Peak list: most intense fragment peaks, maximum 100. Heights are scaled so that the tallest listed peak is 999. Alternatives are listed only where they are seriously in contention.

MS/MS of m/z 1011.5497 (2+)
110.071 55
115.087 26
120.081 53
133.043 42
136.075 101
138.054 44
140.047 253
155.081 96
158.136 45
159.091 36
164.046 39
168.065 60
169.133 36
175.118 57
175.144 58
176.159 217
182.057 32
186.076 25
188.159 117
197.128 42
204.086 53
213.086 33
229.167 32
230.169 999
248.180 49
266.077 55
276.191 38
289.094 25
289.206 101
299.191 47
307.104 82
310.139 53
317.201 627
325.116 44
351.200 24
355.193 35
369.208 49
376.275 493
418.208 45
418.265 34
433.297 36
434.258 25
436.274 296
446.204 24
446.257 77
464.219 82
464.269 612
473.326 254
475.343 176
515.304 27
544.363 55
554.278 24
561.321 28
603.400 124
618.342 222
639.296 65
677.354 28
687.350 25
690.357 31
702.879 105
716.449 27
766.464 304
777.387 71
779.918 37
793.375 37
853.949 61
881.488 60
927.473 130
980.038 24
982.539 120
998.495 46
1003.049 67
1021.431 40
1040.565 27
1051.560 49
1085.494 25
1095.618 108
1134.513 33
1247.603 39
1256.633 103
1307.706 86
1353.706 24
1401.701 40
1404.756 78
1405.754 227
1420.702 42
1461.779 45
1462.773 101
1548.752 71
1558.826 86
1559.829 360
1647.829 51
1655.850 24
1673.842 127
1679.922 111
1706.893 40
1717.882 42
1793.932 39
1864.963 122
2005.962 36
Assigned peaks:
ion	m/z
imm F	120.08
imm Y	136.08
int. PG	155.08
int. PD	213.09
tag ion	230.17
a1	289.21
int. PPD	310.14
b1	317.20
y1	376.28
a2	436.27
b2-H2O	446.26
b2	464.27
y2	475.34
b3	561.32
y3	603.40
b4	618.34
int. PPDITD	639.30
y10^2	702.88
y4	766.46
y12^2	779.92
y5	881.49
b7	927.47
y6	982.54
b8	1040.57
y7	1095.62
b10	1256.63
y9	1307.71
y10	1404.76
y11	1461.78
y12	1558.83
Possible identities:
#1 [TMT6plex]-SFPGPPDITDYQVK[TMT6plex]: secure, 99%
Elemental formula: C88[13C]8H146N18[15N]2O27
Monoisotopic mass: 2021.0875 Da
Intensity explained: 55%
Bond coverage: 12 of 13
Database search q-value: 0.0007
Species: Nematostella vectensis
Observed mass: 2021.085 Da
Stretches of unproven order: P6-D7

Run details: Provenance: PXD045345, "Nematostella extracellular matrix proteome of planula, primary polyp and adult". Species sampled: Nematostella vectensis. Recorded for this sample: material: decellularized mesoglea (extracellular matrix). Digestion protease: trypsin. Instrument for these spectra: Q Exactive.